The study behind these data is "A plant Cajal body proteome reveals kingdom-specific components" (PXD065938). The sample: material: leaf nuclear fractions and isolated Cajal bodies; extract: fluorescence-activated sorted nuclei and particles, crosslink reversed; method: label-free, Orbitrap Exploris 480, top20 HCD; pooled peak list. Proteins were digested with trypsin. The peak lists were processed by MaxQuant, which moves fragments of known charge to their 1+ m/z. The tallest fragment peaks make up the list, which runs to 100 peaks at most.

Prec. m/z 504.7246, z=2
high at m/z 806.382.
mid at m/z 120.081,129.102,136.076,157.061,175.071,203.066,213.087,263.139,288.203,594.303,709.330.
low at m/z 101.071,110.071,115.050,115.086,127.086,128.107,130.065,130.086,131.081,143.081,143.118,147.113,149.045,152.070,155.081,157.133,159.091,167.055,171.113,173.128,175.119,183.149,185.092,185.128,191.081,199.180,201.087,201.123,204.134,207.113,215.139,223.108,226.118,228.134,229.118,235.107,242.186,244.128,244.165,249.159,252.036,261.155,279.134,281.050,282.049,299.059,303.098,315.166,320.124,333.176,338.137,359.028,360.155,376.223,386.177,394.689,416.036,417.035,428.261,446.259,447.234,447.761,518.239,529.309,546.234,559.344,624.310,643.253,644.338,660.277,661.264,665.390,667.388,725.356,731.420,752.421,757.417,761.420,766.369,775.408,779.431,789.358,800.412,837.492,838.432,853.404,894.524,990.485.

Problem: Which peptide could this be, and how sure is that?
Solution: SDPDFWNK
Match confidence: secure, 99%
Lower-ranked matches: nothing close

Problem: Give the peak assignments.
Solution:
imm F: 120.081
y1-H2O: 129.102
y1-NH3: 130.086
y1: 147.113
imm W: 159.091
a2: 175.071
b2: 203.066
y2-NH3: 244.128
y2: 261.155
internal PDF: 360.155
y6-H2O++: 394.689
y3: 447.234
internal PDFW: 546.234
y4: 594.303
internal PDFWN: 660.277
y5: 709.330
y6-NH3: 789.358
y6: 806.382

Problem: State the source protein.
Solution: Pre-mRNA-splicing factor SYF1 (LOC104248341, A0A1U7YLM7, Nicotiana sylvestris), residues 730 to 737 (not unique: other genes encoding it, 2).